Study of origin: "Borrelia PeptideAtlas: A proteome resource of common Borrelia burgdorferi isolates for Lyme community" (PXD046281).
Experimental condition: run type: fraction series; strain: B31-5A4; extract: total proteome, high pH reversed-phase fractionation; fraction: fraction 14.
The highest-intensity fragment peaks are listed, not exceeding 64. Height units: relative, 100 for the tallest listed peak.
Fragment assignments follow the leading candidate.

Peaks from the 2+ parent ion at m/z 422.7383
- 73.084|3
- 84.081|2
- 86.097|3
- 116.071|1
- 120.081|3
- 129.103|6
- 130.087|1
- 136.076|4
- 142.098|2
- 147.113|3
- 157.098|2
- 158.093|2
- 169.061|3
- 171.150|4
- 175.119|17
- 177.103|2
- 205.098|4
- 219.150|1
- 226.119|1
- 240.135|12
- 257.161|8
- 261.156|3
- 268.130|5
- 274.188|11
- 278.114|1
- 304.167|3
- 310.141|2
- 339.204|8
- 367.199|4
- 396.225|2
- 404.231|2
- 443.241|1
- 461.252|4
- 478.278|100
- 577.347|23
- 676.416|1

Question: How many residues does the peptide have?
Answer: Its length is 8 residues.

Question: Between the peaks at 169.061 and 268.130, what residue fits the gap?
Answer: It works out to 99.069, which fits valine (V) (residue mass 99.068).

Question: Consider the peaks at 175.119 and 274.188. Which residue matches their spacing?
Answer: That is a gap of 99.069, so it matches valine (V) (residue mass 99.068).

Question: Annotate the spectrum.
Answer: y1 at 175.119, y2 at 274.188, y4 at 478.278, y5 at 577.347, y6 at 676.416, b2 at 169.061, b3 at 268.130, b4 at 367.199, y1-NH3 at 158.093, y2-NH3 at 257.161, y3-NH3 at 404.231, y4-NH3 at 461.252, a3 at 240.135, a4 at 339.204, internal-GV-CO at 129.103, internal-GV at 157.098, internal-GF-CO at 177.103, internal-GF at 205.098, internal-VGF at 304.167, immonium F at 120.081

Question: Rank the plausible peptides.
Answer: [Glu->pyro-Glu]-EGVVGFVR (prob. 99%)

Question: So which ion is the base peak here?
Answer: Assignment for m/z 478.278: y4, i.e. the last 4 residues (GFVR), charge 1+.

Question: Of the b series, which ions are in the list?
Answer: b2, b3 and b4.